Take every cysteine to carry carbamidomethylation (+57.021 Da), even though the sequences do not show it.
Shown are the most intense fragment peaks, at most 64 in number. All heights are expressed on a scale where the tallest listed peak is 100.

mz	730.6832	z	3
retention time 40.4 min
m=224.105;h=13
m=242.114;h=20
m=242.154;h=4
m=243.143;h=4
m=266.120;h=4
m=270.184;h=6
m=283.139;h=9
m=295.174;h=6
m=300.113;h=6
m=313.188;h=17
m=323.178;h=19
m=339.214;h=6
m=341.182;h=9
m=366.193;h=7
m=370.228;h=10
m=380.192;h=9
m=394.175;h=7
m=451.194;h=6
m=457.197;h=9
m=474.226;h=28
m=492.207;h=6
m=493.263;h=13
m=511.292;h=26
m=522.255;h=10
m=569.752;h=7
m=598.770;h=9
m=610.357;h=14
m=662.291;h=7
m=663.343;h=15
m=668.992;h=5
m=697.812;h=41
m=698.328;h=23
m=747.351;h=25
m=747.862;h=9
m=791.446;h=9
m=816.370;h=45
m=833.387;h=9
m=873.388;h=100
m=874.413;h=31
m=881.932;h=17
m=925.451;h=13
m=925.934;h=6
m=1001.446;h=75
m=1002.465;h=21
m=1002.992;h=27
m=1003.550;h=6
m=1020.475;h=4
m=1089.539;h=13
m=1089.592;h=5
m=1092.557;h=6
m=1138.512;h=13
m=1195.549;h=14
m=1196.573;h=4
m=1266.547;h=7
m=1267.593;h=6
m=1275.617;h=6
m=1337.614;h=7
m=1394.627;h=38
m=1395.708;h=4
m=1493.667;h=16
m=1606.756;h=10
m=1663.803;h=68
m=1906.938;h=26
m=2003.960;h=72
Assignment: GEPGSVGIVGAAGHQGPGGMP(+15.99)GER - 0.70; or GEPGSVGIVGAAGHQGPGGM(+15.99)PGER - 0.25
Precursor neutral mass: 2189.028 Da
Peak assignments, assuming the first:
m/z 474.226: y4
m/z 662.291: y6
m/z 816.370: y8
m/z 873.388: y9
m/z 1001.446: y10
m/z 1138.512: y11
m/z 569.752: y11²⁺
m/z 1195.549: y12
m/z 1266.547: y13
m/z 1337.614: y14
m/z 1394.627: y15
m/z 697.812: y15²⁺
m/z 1493.667: y16
m/z 747.351: y16²⁺
m/z 1606.756: y17
m/z 1663.803: y18
m/z 881.932: y19²⁺
m/z 925.451: y20²⁺
m/z 1906.938: y21
m/z 2003.960: y22
m/z 457.197: y4-NH3
m/z 242.114: internal PGS
m/z 283.139: internal QGP
m/z 341.182: internal PGSV

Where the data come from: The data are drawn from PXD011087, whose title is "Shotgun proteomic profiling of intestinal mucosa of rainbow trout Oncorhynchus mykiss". Sample origin: Oncorhynchus mykiss. Posterior intestinal mucosa scraped, pooled from 3 fish, lysed in urea/thiourea/CHAPS buffer, FASP digestion with trypsin/Lys-C, iRT peptides spiked; microflow C18 LC on TripleTOF 5600+, information-dependent acquisition (Top-40) for library, SWATH for quantification. The sample: material: posterior intestinal mucosa; treatment: mock exposure (sterile tryptic soya broth); time: 3 days post exposure; extract: FASP tryptic digest. The peptides result from digestion with trypsin. Data acquired on TripleTOF 5600.